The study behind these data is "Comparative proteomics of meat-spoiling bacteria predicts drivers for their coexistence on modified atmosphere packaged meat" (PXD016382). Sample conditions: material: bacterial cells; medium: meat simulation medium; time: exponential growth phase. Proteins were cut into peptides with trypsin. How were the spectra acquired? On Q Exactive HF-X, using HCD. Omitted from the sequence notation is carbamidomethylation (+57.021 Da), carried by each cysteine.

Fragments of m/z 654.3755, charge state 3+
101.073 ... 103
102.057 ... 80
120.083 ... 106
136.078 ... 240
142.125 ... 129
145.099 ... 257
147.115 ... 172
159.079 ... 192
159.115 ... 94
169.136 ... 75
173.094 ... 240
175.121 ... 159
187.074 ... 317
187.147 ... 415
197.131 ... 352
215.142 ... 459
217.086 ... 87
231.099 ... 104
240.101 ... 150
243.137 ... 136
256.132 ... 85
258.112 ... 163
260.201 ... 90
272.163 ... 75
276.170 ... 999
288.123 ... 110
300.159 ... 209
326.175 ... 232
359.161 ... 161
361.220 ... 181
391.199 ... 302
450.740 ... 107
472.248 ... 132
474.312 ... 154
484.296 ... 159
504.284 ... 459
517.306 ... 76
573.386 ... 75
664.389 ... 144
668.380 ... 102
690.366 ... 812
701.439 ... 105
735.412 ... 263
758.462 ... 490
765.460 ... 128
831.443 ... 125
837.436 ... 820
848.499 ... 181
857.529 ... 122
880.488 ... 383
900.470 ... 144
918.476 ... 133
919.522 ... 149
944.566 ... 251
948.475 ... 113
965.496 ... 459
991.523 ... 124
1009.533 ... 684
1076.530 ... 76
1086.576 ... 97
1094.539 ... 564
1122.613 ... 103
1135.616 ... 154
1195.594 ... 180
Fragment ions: y(1) = 175.121 | y(3) = 361.220 | y(4) = 474.312 | y(5) = 573.386 | y(6) = 701.439 | y(7) = 758.462 | y(8) = 857.529 | y(9) = 944.566 | b(4) = 484.296 | b(6) = 668.380 | b(7) = 831.443 | b(8) = 918.476 | b(6)-NH3 2+ = 326.175 | b(8)-H2O = 900.470 | b(8)-H2O 2+ = 450.740 | b(10)-H2O = 1086.576 | b(14)-H2O 2+ = 735.412 | imm(Q) = 101.073 | imm(Y) = 136.078
Top hit: RVDIPSYSVSVGQVISVR
Confidence: high
Next best: n/a
Molecular formula: C86H145N25O27
Matched intensity: 22%
Cleavages seen: 12 of 17
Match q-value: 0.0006
Organism: Carnobacterium divergens
Neutral mass: 1960.105 Da
Probably mixed in: LTEQFWLDTR, charge 2, m/z 654.84; its peaks: b(2) = 215.142 | y(2) = 276.170 | y(3) = 391.199 | b(4) = 472.248 | y(4) = 504.284 | y(5) = 690.366 | y(6) = 837.436 | y(7) = 965.496 | y(8) = 1094.539 | y(9) = 1195.594